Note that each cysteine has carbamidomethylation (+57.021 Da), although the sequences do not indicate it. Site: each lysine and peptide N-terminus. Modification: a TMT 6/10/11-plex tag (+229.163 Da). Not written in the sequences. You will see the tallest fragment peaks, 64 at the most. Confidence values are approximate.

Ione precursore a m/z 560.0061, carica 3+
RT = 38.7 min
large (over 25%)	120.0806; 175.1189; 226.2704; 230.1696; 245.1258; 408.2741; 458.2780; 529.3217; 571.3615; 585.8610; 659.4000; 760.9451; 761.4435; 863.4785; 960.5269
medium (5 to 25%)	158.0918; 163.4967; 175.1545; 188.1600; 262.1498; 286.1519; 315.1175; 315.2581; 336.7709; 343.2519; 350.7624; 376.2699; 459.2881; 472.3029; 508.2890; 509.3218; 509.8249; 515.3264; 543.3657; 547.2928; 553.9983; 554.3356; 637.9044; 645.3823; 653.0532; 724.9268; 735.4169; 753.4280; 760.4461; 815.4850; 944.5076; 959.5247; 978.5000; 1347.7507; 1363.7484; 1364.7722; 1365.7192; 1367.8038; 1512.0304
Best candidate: LKDQNIFVSR
Confidence: 0.99
PTMs: only the fixed ones | Calculated mass: 1676.9979 Da | Cleavages seen: 9 of 9 | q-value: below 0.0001 | Species: Homo sapiens | Residues the ladder does not order: none
Fragment matches: Imm-F = 120.0806; y(1)-NH3 = 158.0918; y(1) = 175.1189; intact tag = 230.1696; y(2)-NH3 = 245.1258; y(2) = 262.1498; a(1) = 315.2581; b(1) = 343.2519; b(2)(2+) = 350.7624; b(3)(2+) = 408.2741; b(4)(2+) = 472.3029; y(4) = 508.2890; b(5)(2+) = 529.3217; precursor-H2O(3+) = 553.9983; precursor-NH3(3+) = 554.3356; b(6)(2+) = 585.8610; b(7)(2+) = 659.4000; y(6) = 735.4169; y(7) = 863.4785; y(8) = 978.5000

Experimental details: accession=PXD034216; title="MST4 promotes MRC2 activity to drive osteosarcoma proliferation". In terms of species, the sample is from Homo sapiens. The sample: strain: SaOS-2; material: osteosarcoma cells; tmt mix: MST4 overexpression and empty vector control, three replicates each. Digest: trypsin. Instrument = Orbitrap Fusion; fragmentation = HCD.